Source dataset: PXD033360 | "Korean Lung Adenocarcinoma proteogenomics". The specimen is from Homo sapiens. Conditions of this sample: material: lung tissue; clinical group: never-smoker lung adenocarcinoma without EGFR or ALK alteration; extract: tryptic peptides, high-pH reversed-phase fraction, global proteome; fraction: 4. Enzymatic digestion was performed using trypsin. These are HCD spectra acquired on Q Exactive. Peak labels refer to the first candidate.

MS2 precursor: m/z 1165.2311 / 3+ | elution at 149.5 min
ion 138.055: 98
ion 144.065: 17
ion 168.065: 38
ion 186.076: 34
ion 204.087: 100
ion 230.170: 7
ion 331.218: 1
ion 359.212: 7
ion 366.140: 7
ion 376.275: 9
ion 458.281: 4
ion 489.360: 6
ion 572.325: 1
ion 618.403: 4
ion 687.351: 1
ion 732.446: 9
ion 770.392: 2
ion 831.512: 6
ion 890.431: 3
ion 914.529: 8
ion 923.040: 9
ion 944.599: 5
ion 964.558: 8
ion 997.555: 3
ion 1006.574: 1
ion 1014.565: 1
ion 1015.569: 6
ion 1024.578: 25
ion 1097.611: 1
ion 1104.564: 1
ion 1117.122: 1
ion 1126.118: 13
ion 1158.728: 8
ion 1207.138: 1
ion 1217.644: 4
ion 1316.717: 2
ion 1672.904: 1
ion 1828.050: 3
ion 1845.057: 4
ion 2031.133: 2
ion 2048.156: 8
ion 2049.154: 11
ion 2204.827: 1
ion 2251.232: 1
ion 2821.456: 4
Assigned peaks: y1 +K(tmt) = 376.275; y2 +L = 489.360; y3 +E = 618.403; y4 +N = 732.446; y5 +V = 831.512; y6 +L = 944.599; y8 +TL = 1158.728; b1 +(tmt)-E = 359.212; b2 +V = 458.281; b3 +N = 572.325; b4 +D = 687.351; b7 +TLL = 1014.565; b5-H2O = 770.392; a1 = 331.218; HexNAc fragment oxonium = 138.055; HexNAc fragment oxonium = 144.065; HexNAc-2H2O oxonium = 168.065; HexNAc-H2O oxonium = 186.076; HexNAc oxonium = 204.087; HexHexNAc oxonium = 366.140; Y0^2 = 923.040; Y1^2 = 1024.578; Y1+Fuc^2 = 1097.611; Y2^2 = 1126.118; Y3^2 = 1207.138; Y0 = 1845.057; Y1 = 2048.156; Y2 = 2251.232; whole tag = 230.170; b7 M+1 = 1015.569; Y1 M+1 = 2049.154
Hits:
* (tmt)-EVN(HexNAc5Hex3Fuc1)DTLLVNELK(tmt) picked at isotope +1 - highly likely, 90%
Modified residues: a TMT 6/10/11-plex tag on the N-terminus, an N-glycan of composition HexNAc5Hex3Fuc1 on N3 and a TMT 6/10/11-plex tag on K12
Formula: C140[13C]8H248N22[15N]2O70
Organism: Homo sapiens
Stretches of unproven order: T5-L6